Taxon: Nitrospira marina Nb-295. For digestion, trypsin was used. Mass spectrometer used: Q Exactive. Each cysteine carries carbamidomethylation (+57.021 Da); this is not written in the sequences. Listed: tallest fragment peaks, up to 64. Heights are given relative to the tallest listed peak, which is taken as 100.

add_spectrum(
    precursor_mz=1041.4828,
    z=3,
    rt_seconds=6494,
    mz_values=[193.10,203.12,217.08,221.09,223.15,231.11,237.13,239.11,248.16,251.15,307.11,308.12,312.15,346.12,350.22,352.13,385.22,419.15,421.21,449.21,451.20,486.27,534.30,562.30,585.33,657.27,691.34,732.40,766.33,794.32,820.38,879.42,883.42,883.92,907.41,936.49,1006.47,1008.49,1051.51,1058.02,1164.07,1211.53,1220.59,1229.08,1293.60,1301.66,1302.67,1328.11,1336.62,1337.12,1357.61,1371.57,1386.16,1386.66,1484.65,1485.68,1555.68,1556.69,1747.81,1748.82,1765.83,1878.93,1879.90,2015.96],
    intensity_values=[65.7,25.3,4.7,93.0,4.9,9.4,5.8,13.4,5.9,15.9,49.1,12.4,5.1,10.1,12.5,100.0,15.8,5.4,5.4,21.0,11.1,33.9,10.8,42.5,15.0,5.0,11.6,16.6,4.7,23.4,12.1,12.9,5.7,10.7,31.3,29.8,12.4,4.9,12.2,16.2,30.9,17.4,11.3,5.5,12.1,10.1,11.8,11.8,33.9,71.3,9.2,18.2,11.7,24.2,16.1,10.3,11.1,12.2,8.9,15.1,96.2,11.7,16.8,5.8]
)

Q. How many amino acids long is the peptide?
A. 27 amino acid residues.

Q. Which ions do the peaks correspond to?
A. 248.16 (y2+ +TK), 385.22 (y3+ +H), 486.27 (y4+ +T), 585.33 (y5+ +V), 732.40 (y6+ +F), 936.49 (y8+ +GF), 1051.51 (y9+ +D), 1211.53 (y10+ +C), 1371.57 (y11+ +C), 1484.65 (y12+ +L), 1555.68 (y13+ +A), 1765.83 (y15+ +PL), 883.42 (y15++), 1878.93 (y16+ +L), 2015.96 (y17+ +H), 1008.49 (y17++), 1058.02 (y18++ +V), 1164.07 (y20++ +PD), 1336.62 (y23++ +SEE), 1386.16 (y24++ +V), 221.09 (b2+ +GY), 352.13 (b3+ +M), 451.20 (b4+ +V), 1357.61 (b12+), 1747.81 (y15-H2O+), 1748.82 (y15-NH3+), 1328.11 (y23-NH3++), 193.10 (a2+), 203.12 (int. MV-CO), 217.08 (int. SE), 223.15 (int. HL-CO), 231.11 (int. MV), 237.13 (int. VH), 239.11 (int. TH), 251.15 (int. HL), 312.15 (int. PDV), 346.12 (int. SEE), 350.22 (int. VHL), 449.21 (int. PDVH), 562.30 (int. PDVHL), 883.92 (y15++ isotope), 1337.12 (y23++ isotope), 1386.66 (y24++ isotope), 1556.69 (y13+ isotope)

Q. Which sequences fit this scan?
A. GYMVSEEPDVHLPLALCCDGFFVTHTK 0.99

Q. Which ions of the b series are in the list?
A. b2, b3, b4 and b12.